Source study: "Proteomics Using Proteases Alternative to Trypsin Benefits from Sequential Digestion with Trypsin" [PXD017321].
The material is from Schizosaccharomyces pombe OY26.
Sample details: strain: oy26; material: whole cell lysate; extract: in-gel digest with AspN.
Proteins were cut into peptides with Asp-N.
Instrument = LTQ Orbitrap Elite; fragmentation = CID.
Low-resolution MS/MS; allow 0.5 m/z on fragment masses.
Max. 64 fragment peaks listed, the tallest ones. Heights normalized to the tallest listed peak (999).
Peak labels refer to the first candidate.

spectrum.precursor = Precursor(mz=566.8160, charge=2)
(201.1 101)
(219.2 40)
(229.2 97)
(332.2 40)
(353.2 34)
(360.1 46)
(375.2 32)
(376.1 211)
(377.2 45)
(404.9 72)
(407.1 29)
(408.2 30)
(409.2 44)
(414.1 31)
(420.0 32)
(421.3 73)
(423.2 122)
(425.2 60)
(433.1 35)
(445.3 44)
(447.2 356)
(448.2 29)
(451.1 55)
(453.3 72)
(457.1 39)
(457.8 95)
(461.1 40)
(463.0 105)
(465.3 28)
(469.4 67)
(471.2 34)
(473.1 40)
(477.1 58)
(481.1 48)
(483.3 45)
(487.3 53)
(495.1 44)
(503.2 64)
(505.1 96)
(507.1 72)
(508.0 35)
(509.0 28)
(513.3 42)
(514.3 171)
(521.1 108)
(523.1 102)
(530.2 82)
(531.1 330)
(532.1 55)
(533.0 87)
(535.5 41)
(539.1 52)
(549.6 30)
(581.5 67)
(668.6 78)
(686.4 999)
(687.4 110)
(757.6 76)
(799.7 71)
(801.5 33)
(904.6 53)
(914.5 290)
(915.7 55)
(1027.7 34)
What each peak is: 219.2 = y2 +LS, 332.2 = y3 +I, 445.3 = y4 +L, 686.4 = y7 +PGS, 757.6 = y8 +A, 904.6 = y9 +F, 229.2 = b2 +DI, 376.1 = b3 +F, 447.2 = b4 +A, 801.5 = b8, 914.5 = b9 +I, 1027.7 = b10 +L, 514.3 = y5-18, 201.1 = a2 or y2-18, 377.2 = b3 iso1, 448.2 = b4 iso1, 687.4 = y7 iso1, 915.7 = b9 iso1
Possible identities:
* DIFAPGSLILS | 99%
PTMs: none; Calculated monoisotopic mass: 1131.6176 Da; Precursor error: -0.1 ppm; Matched intensity: 49%; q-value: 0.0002; Protein's organism: Schizosaccharomyces pombe; Precursor neutral mass: 1131.617 Da; Stretches of unproven order: D1-I2, P5-S7